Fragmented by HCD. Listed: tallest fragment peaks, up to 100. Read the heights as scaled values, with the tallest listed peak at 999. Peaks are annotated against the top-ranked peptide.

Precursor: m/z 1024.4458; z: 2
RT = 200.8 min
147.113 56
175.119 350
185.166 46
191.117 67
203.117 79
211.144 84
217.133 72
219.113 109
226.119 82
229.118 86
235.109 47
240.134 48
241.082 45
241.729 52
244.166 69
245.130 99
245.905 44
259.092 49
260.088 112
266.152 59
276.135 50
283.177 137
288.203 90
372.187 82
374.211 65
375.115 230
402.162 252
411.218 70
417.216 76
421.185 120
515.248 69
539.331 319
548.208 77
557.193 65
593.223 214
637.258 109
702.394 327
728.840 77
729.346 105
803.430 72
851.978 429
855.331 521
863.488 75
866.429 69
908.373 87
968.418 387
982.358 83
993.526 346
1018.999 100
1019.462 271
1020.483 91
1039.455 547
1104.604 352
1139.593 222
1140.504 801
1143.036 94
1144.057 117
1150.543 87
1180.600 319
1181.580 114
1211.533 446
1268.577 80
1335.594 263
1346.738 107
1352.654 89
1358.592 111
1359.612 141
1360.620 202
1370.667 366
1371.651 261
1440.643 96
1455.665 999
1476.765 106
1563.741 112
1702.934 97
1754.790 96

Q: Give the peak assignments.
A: 175.119: y1 | 421.185: y3 | 637.258: y5 | 855.331: y7 | 968.418: y8 | 1039.455: y9 | 1140.504: y10 | 1211.533: y11 | 1358.592: y12 | 1455.665: y13 | 219.113: b2 | 276.135: b3 | 593.223: b6 | 908.373: b9 | 191.117: a2 | 260.088: internal-GSD | 375.115: internal-GSDD | 417.216: internal-PFAT

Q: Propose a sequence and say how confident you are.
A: FAGSDDPFATALSMSEMDR
Confidence in the match: 99%

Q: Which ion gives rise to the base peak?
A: m/z 1455.665, ion y13, the last 13 residues (PFATALSMSEMDR), charge 1+.

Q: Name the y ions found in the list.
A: y1, y3, y5, y7, y8, y9, y10, y11, y12 and y13.